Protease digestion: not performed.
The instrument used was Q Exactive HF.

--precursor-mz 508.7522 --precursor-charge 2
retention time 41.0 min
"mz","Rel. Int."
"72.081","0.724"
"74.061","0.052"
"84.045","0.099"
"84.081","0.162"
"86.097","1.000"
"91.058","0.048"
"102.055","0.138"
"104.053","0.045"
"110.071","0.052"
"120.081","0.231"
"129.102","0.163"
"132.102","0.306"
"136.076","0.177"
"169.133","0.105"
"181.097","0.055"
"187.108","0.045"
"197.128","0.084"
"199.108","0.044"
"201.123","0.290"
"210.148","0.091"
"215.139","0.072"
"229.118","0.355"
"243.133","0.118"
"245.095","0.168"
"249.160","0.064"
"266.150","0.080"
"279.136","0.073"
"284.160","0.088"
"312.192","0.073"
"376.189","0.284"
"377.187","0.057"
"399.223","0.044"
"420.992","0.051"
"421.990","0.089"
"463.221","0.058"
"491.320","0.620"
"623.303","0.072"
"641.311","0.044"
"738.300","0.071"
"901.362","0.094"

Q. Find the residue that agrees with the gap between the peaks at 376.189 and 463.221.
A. The spacing comes out at 87.032. That corresponds to serine (S), residue mass 87.032.

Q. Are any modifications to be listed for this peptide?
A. Yes, the following: oxidation on M8.

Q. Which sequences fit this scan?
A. VEEPVSPM(ox)L
Match probability: 99%
Next best: nothing close

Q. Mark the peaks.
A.
ion	m/z
immonium L/I	86.097
immonium V	72.081
b2	229.118
y1	132.102
a2	201.123
y3	376.189
internal PM(ox)	245.095
immonium E	102.055
internal PV-CO	169.133
immonium E-H2O	84.045
internal PVS	284.160
internal PV	197.128
internal PVS-H2O	266.150
y3-CH4SO	312.192
y2	279.136
b6-H2O	623.303
y2-CH4SO	215.139
y4	463.221
immonium M	104.053
internal VS	187.108
y4-CH4SO	399.223
b6	641.311

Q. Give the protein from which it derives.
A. RE1-silencing transcription factor (REST, Q13127), residues 966 to 974.

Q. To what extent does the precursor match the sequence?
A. That is an error of +0.2 ppm, since the calculated m/z is 508.7521.

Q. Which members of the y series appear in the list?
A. y1, y2, y3 and y4.